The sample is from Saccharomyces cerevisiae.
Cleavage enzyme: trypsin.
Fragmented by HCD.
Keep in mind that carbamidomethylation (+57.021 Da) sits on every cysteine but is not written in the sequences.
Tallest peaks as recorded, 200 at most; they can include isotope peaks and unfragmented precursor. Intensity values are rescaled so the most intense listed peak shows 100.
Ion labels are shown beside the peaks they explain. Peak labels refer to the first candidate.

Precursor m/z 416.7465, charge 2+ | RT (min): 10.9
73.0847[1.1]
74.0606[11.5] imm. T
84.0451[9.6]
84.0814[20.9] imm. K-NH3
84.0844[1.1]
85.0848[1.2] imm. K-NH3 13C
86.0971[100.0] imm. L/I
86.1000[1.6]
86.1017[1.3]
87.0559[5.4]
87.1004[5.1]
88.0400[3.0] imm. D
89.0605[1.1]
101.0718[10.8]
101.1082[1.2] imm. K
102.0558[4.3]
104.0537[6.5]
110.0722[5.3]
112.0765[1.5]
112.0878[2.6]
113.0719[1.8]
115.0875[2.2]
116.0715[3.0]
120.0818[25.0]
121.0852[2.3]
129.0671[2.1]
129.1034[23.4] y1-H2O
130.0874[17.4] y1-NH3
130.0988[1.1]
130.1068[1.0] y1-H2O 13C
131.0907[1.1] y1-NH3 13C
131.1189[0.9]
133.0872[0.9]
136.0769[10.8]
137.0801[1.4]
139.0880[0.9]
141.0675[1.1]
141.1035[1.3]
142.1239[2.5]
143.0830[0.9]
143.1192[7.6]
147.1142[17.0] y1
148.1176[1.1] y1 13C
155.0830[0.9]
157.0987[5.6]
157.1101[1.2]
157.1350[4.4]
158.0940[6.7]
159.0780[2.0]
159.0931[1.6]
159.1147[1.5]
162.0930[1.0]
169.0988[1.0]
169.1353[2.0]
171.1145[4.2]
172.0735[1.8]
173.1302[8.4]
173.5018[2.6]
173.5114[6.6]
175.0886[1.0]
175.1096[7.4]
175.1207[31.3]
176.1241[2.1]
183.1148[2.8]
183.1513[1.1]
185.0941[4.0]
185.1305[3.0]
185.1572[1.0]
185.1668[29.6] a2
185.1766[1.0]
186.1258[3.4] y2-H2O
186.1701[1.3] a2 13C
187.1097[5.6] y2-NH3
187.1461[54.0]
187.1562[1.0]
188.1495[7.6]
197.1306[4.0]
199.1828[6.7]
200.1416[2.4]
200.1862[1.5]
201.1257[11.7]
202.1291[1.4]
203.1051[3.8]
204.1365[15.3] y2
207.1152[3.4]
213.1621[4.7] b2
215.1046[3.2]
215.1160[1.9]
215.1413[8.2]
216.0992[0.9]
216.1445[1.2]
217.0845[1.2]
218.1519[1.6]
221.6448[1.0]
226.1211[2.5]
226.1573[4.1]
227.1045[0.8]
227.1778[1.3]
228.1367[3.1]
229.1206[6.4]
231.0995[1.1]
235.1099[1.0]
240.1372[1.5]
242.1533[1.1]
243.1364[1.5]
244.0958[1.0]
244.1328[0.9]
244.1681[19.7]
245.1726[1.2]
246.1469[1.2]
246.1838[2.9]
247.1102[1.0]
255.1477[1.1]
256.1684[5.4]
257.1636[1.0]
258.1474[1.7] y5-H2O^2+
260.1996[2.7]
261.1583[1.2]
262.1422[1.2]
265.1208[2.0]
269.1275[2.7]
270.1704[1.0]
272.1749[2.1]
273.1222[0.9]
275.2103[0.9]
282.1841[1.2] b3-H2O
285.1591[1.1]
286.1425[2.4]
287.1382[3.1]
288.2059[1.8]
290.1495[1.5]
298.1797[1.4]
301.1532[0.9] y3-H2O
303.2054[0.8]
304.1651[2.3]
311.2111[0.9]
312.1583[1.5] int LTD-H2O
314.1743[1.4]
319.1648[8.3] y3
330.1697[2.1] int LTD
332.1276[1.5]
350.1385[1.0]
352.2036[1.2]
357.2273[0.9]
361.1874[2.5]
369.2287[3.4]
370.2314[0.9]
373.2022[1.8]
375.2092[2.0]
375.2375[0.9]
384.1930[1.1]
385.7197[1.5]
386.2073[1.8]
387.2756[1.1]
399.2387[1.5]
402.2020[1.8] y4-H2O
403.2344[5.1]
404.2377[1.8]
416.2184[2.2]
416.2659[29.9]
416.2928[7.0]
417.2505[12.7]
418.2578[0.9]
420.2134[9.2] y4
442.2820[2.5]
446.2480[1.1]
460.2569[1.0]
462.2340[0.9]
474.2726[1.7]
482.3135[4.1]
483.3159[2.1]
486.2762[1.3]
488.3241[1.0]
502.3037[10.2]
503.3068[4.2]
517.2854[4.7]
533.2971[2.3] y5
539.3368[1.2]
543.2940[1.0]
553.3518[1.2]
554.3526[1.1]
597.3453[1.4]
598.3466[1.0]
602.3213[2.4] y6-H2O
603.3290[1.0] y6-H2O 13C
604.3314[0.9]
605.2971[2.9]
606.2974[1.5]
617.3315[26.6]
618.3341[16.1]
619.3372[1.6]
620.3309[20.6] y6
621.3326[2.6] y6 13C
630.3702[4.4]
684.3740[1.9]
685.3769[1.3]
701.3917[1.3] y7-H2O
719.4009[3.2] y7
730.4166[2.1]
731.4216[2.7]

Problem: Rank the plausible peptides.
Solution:
1. LVSLTDGK: 0.99

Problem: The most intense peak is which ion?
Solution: Ion: imm. L/I. m/z: 86.0971. Corresponds to the immonium ion of leucine or isoleucine.